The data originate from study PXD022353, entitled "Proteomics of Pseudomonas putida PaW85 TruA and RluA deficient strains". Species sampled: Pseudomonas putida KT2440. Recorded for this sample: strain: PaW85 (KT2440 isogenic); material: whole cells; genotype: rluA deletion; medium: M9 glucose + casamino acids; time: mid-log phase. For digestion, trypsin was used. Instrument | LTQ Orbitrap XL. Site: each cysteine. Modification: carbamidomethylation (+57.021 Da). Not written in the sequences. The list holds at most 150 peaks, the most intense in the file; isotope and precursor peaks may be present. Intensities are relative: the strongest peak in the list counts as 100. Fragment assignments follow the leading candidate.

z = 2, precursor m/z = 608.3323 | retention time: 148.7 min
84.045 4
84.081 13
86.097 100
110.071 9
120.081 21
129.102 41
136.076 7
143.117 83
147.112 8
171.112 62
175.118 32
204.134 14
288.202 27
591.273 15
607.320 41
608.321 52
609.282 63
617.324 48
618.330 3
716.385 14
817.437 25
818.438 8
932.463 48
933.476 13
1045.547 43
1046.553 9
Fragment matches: 175.118 y(1) +R, 617.324 y(5), 716.385 y(6) +V, 817.437 y(7) +T, 932.463 y(8) +D, 1045.547 y(9) +L, 171.112 b(2) +AV, 143.117 a(2), 84.045 E-H2O immonium, 86.097 L/I immonium, 618.330 y(5) iso1, 818.438 y(7) iso1, 1046.553 y(9) iso1
Top candidate: AVLDTVAELER (0.99)
Modifications: none
Error: -0.5 ppm
Cleavages seen: 6 of 10
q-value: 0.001
Protein match: cysteine desulfurase (iscS-II, Q88K56)
Residues: 127-137
Species: Pseudomonas putida
Residues the ladder does not order: A1-V2, A7-E10